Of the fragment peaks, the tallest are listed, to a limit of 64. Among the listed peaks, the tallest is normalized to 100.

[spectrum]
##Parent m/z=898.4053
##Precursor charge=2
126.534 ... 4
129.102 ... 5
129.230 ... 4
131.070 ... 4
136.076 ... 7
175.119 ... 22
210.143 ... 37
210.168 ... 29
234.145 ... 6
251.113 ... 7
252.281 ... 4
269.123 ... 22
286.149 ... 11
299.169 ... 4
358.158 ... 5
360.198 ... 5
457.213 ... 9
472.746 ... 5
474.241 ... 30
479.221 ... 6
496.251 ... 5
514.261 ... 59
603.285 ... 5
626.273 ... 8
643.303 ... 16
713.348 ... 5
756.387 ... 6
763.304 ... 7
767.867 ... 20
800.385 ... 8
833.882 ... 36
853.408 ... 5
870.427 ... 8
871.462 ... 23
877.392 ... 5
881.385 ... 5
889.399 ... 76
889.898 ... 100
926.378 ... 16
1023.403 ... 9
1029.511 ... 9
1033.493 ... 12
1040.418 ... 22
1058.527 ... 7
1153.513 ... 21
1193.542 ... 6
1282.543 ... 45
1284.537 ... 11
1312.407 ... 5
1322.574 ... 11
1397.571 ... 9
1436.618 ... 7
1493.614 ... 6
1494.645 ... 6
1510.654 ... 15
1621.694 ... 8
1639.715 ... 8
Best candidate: ERIDEINYC(cam)ENGQR
Est. probability: 99%
Modifications: carbamidomethylation on C9
Elemental formula: C72H114N24O28S
Error: +0.3 ppm
Order taken from the database: G12-Q13
Peak annotations: {"175.119": "y1", "360.198": "y3", "474.241": "y4", "603.285": "y5", "926.378": "y7", "1040.418": "y8", "1153.513": "y9", "1282.543": "y10", "1397.571": "y11", "1510.654": "y12", "833.882": "y13++", "286.149": "b2", "514.261": "b4", "643.303": "b5", "756.387": "b6", "870.427": "b7", "1033.493": "b8", "1322.574": "b10", "1436.618": "b11", "1621.694": "b13", "457.213": "y4-NH3", "1023.403": "y8-NH3", "269.123": "b2-NH3", "496.251": "b4-H2O", "626.273": "b5-NH3", "853.408": "b7-NH3", "889.399": "precursor-H2O++", "889.898": "precursor-NH3++", "358.158": "internal IDE", "136.076": "imm. Y"}

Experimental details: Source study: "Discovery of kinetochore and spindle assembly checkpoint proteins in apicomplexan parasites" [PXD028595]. The sample originates from Plasmodium berghei anka. The sample: strain: ANKA; extract: immunoprecipitation (on-bead digest). Acquired on Q Exactive HF.